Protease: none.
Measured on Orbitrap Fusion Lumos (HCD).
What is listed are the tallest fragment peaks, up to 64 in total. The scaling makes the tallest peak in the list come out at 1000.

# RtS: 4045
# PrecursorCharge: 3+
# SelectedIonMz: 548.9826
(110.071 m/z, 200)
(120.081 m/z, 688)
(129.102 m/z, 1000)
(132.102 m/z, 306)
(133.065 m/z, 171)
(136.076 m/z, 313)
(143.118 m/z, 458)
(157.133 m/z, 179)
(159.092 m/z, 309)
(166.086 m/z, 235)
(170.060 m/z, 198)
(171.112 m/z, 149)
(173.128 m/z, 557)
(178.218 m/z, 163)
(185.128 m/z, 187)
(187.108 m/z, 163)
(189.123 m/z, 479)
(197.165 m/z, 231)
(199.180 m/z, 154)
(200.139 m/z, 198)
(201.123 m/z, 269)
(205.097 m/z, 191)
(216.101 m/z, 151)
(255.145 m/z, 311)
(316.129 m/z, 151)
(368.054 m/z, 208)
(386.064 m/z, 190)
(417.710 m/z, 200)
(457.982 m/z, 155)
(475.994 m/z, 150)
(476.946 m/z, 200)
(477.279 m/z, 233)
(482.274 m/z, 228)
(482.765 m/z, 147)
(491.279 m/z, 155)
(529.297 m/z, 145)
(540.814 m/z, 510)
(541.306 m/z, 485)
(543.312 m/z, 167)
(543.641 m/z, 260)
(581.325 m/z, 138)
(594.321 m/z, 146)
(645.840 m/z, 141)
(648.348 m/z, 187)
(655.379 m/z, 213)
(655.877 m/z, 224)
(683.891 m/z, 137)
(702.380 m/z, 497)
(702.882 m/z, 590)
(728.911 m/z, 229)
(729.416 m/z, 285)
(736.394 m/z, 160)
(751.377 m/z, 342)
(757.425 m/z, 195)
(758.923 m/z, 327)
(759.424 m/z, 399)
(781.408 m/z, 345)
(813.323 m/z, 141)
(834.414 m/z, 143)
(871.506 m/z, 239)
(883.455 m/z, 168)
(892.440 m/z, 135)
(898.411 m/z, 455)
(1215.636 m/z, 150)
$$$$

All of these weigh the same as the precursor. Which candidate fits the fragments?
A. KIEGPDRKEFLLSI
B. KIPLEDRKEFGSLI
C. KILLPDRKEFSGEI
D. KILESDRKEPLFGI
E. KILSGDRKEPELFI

The answer is D. Compare the matched b and y ions: 4 for A, 4 for B, 5 for C, 8 for D and 6 for E.

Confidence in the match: secure, 99%
Annotation: Imm-F = 120.081, y1 = 132.102, y2-H2O = 171.112, y2 = 189.123, b8-NH3++ = 477.279, b9-H2O++ = 541.306, p-NH3+++ = 543.312, y11++ = 645.840, b11++ = 655.379, b11++ iso1 = 655.877, y12++ = 702.380, y12++ iso1 = 702.882, b12++ = 728.911, b12++ iso1 = 729.416, b13++ = 757.425, y13++ = 758.923, y13++ iso1 = 759.424